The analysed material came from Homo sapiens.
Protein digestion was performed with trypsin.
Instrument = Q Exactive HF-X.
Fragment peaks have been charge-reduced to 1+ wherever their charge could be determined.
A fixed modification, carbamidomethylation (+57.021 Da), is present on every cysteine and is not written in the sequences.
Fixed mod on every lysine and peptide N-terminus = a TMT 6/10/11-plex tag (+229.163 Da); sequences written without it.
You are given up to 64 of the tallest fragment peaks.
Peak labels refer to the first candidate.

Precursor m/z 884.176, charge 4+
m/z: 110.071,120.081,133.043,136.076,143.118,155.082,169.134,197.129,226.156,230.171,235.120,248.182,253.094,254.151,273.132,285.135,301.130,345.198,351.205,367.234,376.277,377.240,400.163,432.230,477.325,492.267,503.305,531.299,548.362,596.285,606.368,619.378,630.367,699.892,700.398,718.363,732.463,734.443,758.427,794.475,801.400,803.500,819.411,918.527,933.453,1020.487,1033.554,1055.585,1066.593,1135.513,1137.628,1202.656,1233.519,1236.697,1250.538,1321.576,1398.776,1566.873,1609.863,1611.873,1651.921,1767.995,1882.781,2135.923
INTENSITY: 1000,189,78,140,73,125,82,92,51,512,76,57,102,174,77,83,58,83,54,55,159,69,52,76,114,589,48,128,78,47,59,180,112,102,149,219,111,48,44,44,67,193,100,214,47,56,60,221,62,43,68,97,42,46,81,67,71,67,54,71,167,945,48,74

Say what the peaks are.
619.378 -> y3 +KGW | 732.463 -> y4 +L | 803.500 -> y5 +A | 918.527 -> y6 +D | 1055.585 -> y7 +H | 1202.656 -> y8 +F | 1398.776 -> y10 +PV | 699.892 -> y10²⁺ | 1651.921 -> y13 +PGV | 377.240 -> b1 +F | 492.267 -> b2 +D | 718.363 -> b4 +PE | 819.411 -> b5 +T | 933.453 -> b6 +N | 1020.487 -> b7 +S | 1135.513 -> b8 +D | 1250.538 -> b9 +D | 1321.576 -> b10 +A | 1882.781 -> b14 | 2135.923 -> b17 +PGV | 801.400 -> b5-H2O | 1233.519 -> b9-NH3 | 155.082 -> internal-PG | 169.134 -> internal-VP-CO | 197.129 -> internal-VP | 235.120 -> internal-HP | 253.094 -> internal-HD | 254.151 -> internal-PGV | 285.135 -> internal-FH | 301.130 -> internal-YH | 351.205 -> internal-PGVP | 400.163 -> internal-FHD | 596.285 -> internal-PVFHD | 110.071 -> immonium H | 120.081 -> immonium F | 133.043 -> immonium C(cam) | 136.076 -> immonium Y | 230.171 -> whole tag | 700.398 -> y10²⁺ M+1

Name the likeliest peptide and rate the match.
{"FDPETNSDDACTYHPGVPVFHDALKGW": "99%"}